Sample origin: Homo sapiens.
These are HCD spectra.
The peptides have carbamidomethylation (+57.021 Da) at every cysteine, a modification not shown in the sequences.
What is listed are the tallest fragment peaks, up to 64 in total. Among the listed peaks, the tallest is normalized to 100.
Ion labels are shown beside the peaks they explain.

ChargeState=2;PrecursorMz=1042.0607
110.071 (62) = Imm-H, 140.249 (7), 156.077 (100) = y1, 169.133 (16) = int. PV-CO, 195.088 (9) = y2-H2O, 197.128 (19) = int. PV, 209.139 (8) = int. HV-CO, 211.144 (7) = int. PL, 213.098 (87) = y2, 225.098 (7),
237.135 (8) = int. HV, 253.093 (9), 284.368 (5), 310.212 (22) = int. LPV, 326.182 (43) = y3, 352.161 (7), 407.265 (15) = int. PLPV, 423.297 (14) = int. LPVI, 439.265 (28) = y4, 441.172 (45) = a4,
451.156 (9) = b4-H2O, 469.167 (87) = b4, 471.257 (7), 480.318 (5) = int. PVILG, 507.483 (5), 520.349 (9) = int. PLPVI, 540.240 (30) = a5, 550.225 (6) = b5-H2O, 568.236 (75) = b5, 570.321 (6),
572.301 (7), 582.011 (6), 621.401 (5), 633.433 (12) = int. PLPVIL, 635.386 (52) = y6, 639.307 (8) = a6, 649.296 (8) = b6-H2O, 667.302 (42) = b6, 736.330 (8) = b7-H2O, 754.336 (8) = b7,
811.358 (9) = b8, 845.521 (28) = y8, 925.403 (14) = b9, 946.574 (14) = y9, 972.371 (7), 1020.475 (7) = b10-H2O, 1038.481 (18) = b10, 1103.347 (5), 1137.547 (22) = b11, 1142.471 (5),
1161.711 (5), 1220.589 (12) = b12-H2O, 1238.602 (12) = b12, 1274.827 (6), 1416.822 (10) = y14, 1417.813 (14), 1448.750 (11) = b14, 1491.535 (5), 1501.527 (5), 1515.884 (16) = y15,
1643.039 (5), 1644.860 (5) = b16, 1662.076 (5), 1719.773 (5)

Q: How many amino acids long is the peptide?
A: The peptide has 20 residues.

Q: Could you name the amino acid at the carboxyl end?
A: Histidine, H.

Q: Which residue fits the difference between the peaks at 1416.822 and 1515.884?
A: The spacing comes out at 99.062. That corresponds to valine (V), residue mass 99.068.

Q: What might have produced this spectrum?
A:
  SDEHVVSGNLVTPLPVILGH (prob. 0.99)

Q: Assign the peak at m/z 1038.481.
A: m/z: 1038.481 | Ion: b10 | Description: the first 10 residues (SDEHVVSGNL), charge 1+

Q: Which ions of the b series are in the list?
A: b4, b5, b6, b7, b8, b9, b10, b11, b12, b14 and b16.

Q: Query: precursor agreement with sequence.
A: A theoretical m/z of 1042.0628 puts the error at -2.0 ppm.